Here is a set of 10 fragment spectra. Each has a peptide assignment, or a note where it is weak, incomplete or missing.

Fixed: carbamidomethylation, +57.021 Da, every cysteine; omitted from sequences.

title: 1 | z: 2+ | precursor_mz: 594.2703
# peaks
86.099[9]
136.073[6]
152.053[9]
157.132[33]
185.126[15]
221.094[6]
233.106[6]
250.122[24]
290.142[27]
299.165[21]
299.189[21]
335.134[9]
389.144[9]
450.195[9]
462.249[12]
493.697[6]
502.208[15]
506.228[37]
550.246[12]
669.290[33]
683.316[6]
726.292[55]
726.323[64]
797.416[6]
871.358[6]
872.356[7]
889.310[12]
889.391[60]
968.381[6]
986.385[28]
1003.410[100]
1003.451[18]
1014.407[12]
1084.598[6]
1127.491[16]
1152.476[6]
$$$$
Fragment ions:
290.142: y2+ +DR
506.228: y4+ +TD
669.290: y5+ +Y
726.292: y6+ +G
1003.410: y8+ +NY
502.208: y8++
185.126: b2+ +AI
871.358: y7-H2O+
872.356: y7-NH3+
986.385: y8-NH3+
493.697: y8-NH3++
550.246: y9-NH3++
157.132: a2+
335.134: internal-NYG
86.099: imm. L/I
Peptide call: AINYGYTDDR (0.99)
Taxon: Escherichia coli

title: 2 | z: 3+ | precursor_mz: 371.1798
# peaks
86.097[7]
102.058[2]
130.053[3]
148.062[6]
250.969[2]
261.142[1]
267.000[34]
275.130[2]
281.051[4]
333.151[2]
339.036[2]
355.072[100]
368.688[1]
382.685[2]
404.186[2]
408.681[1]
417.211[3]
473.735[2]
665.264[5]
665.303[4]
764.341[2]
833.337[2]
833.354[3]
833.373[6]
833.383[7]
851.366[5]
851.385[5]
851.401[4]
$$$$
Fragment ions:
148.062: y1+ +E
261.142: y2+ +I
275.130: b2+ +HH
333.151: b5++ +FEN
764.341: b6+ +V
382.685: b6++
851.385: b7+ +S
130.053: y1-H2O+
404.186: b3-H2O+
833.373: b7-H2O+
473.735: b8-H2O++
86.097: imm. L/I
Peptide call: HHFENVSIE (0.90)
Taxon: Escherichia coli

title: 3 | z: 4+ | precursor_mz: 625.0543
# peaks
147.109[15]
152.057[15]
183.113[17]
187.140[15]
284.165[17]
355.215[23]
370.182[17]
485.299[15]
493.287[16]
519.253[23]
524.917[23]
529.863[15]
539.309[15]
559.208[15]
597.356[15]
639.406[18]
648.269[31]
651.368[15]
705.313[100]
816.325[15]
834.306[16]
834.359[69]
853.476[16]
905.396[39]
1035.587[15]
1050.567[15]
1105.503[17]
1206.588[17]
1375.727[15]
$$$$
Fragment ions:
705.313: y6+
834.359: y7+ +E
905.396: y8+ +A
1105.503: y10+ +IS
816.325: y7-H2O+
Peptide call: LQTLGLT(ph)QGTVVTISAEGEDEQK (0.20); or LQT(ph)LGLTQGTVVTISAEGEDEQK (0.20); or LQTLGLTQGT(ph)VVTISAEGEDEQK (0.10)

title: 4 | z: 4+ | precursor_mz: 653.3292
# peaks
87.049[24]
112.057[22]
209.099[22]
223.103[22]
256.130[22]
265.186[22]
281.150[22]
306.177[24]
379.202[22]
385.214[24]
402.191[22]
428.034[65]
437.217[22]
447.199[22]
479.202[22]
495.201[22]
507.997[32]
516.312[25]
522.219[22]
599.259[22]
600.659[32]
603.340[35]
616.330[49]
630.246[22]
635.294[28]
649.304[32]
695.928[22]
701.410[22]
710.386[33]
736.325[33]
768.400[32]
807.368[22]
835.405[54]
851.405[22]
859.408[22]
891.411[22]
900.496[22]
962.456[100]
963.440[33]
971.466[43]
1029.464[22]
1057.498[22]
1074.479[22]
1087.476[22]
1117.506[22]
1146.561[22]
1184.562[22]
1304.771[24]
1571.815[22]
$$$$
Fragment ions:
516.312: y4+
603.340: y5+ +S
962.456: y8+ +DDE
1146.561: y10+ +AL
495.201: b4+
736.325: b6+ +IQ
835.405: b7+ +V
768.400: b14++
1057.498: y9-H2O+
616.330: b11-H2O++
Peptide call: NNEHIQVITSLTNALDDESVIER (0.90)
Taxon: Escherichia coli

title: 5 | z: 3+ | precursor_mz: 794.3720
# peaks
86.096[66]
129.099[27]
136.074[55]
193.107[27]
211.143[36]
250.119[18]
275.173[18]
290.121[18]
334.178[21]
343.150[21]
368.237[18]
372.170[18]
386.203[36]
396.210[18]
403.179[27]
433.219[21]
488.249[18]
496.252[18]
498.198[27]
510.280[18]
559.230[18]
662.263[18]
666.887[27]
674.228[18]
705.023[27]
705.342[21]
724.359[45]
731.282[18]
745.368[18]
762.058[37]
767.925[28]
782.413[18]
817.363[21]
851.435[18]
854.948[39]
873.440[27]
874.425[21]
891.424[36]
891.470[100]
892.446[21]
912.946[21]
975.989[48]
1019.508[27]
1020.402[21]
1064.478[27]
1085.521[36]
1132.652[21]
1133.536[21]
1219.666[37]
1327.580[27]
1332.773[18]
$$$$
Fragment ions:
275.173: y2+ +QK
891.470: y7+
510.280: y8++ +K
1132.652: y9+ +L
1219.666: y10+ +S
1332.773: y11+ +I
666.887: y11++
767.925: y13++ +SD
854.948: y15++ +SS
334.178: b3+ +IGY
386.203: y3-H2O+
873.440: y7-H2O+
874.425: y7-NH3+
1085.521: y20-H3PO4++
1064.478: b11-H3PO4+
745.368: b15-H3PO4++
86.096: imm. L/I
136.074: imm. Y
Peptide call: IGYS(ph)GDSSSDISLKPLNYEQK (0.90)
Taxon: Escherichia coli

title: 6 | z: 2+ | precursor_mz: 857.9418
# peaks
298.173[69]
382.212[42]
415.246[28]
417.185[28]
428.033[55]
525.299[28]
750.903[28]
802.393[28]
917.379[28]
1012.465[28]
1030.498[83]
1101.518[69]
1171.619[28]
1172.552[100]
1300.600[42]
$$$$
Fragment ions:
802.393: y7+
1030.498: y9+ +ID
1101.518: y10+ +A
1172.552: y11+ +A
1012.465: y9-H2O+
298.173: b3-H2O+
525.299: b5-H2O+
1171.619: b11-H2O+
Peptide call: ITTVQAAIDYINGHQA (0.90)
Taxon: Escherichia coli

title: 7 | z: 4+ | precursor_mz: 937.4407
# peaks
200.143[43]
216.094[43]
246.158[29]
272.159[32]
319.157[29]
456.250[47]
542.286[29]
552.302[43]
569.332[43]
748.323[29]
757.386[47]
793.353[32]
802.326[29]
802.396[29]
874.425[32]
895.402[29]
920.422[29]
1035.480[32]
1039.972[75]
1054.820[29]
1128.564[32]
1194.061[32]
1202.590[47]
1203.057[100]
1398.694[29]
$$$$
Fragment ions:
319.157: y3+ +GDK
748.323: y6+ +WQD
895.402: y7+ +F
456.250: b4+
569.332: b5+ +I
1128.564: b10+
1194.061: y21-NH3++
552.302: b5-NH3+
200.143: a2+
Peptide call: NLDLICANDVSQPTQGFNSDNNALHLFWQDGDK (0.60)

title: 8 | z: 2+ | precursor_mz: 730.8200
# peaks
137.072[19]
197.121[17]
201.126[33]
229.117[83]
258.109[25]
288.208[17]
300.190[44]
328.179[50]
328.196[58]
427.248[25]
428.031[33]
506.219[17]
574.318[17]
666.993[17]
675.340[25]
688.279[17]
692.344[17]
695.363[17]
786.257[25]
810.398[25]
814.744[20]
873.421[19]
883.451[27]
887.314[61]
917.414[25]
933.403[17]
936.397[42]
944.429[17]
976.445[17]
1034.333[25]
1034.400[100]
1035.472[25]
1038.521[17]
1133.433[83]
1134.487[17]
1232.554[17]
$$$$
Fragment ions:
786.257: y6+
887.314: y7+ +T
1034.400: y8+ +F
1133.433: y9+ +V
229.117: b2+ +DL
328.179: b3+ +V
427.248: b4+ +V
574.318: b5+ +F
688.279: y6-H3PO4+
936.397: y8-H3PO4+
1035.472: y9-H3PO4+
201.126: a2+
300.190: a3+
Peptide call: DLVVFTDENNS(ph)K (0.90)
Taxon: Escherichia coli

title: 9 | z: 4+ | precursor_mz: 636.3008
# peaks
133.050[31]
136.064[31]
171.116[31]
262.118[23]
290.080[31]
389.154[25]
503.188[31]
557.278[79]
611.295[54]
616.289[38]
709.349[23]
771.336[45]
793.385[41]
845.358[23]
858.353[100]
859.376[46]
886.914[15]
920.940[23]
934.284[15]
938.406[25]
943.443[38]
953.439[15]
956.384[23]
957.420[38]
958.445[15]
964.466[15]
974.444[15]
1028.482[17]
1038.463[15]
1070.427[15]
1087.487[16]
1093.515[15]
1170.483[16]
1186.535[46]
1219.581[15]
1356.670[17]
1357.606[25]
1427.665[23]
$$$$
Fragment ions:
611.295: y5+
771.336: y6+ +C
858.353: y7+ +S
957.420: y8+ +V
1028.482: y9+ +A
290.080: b2+ +CE
389.154: b3+ +V
503.188: b4+ +N
845.358: b7+ +IND
1186.535: b10+ +QNV
956.384: b8-NH3+
1070.427: b9-NH3+
Peptide call: CEVNINDQNVITNAVSCGTMFR (0.90)
Taxon: Escherichia coli

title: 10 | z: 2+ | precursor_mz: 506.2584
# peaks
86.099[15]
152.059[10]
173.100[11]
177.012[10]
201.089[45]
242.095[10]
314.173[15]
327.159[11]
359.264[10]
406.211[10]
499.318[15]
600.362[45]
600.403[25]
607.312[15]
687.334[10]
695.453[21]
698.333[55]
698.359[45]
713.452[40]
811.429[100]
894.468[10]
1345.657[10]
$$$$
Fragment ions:
359.264: y3+ +LVK
698.359: y6+ +TAS(ph)
811.429: y7+ +I
201.089: b2+ +AE
314.173: b3+ +I
499.318: y5-H3PO4+
600.362: y6-H3PO4+
713.452: y7-H3PO4+
86.099: imm. L/I
Peptide call: AEITAS(ph)LVK (0.85); or AEIT(ph)ASLVK (0.05)
Taxon: Escherichia coli

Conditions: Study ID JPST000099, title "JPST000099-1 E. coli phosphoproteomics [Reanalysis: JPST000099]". Species sampled: Escherichia coli. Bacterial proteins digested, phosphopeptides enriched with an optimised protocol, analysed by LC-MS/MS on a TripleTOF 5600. The peptides come from proteins digested with trypsin. The mass spectrometer was TripleTOF 5600.